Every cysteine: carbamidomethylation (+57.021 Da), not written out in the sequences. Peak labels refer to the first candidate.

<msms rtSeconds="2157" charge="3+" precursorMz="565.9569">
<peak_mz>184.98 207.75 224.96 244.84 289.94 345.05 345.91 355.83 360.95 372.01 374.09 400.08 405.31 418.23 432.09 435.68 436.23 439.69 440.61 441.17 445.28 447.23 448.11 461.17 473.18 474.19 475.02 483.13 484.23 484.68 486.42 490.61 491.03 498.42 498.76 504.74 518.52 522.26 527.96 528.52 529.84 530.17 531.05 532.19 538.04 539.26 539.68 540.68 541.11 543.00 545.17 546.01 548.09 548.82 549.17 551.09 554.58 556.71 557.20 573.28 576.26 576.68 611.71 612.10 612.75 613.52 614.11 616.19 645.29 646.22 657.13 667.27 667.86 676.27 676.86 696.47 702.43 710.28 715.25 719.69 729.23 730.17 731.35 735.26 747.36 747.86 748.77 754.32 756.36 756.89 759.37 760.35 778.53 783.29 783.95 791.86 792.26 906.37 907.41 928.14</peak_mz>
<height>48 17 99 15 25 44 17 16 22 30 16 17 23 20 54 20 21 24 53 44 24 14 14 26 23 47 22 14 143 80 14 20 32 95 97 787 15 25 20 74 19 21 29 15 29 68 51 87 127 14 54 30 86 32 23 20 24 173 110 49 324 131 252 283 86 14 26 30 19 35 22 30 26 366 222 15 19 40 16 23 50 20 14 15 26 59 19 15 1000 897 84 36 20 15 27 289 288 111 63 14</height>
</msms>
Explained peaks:
b2 184.98
b3 345.05
y4 445.28
b4 474.19
y9 2+ 484.23
y14 3+ 504.74
y10 2+ 541.11
b5 545.17
y5 573.28
y11 2+ 576.26
y12 2+ 612.10
b6 616.19
y13 2+ 676.27
y6 710.28
b7 729.23
b7 M+1 730.17
y14 2+ 756.36
y15 2+ 791.86
Assignment: IACEAALSAVHQAQAR [99%]
Mods: only the fixed ones
Chemical formula: C70H118N24O23S
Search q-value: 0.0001

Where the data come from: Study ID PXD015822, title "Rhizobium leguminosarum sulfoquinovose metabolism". The sample was sourced from Rhizobium cf. leguminosarum. Sample conditions: material: whole cell lysate; treatment: sulfoquinovose. Proteolysis: trypsin. The spectra come from LTQ Orbitrap Elite, and fragmentation was by CID. Expect fragment mass errors of up to 0.5 m/z.